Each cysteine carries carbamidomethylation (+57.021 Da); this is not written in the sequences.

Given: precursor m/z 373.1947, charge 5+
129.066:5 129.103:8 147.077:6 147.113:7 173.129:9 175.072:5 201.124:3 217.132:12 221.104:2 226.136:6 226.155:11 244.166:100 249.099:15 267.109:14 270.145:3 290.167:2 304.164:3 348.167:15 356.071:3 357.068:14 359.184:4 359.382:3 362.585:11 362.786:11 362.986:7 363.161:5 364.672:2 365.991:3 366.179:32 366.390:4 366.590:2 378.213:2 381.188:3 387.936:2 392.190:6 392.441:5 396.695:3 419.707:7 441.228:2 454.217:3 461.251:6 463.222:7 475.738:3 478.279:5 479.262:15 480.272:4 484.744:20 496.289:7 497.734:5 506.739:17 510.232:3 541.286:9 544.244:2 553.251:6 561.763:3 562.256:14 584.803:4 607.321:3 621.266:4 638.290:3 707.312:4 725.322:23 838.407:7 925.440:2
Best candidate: EHVLQSSLSQEHKDPK, 0.99
Chemical formula: C79H128N24O28; Precursor mass error: +2.2 ppm; Protein match: DNA-binding protein RFX5 (RFX5, P48382); Residues: 597-612; Order not shown by the fragments: E1-H2, Q10-D14
Labelled peaks:
y1-H2O 129.103
internal-SS-CO 147.077
y1 147.113
internal-SL-CO 173.129
internal-SS 175.072
internal-SL 201.124
y2-H2O 226.155
y2 244.166
b2-H2O 249.099
b2 267.109
b5^2 304.164
b3-H2O 348.167
b3 366.179
internal-HKD 381.188
y7^2 441.228
b4-H2O 461.251
y8-H2O^2 475.738
internal-HVLQ 478.279
b4 479.262
y8^2 484.744
internal-EHKD 510.232
y9^2 541.286
y10^2 584.803
b5 607.321

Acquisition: Source species: Homo sapiens. Proteins were proteolysed with trypsin. MS/MS fragmentation: HCD.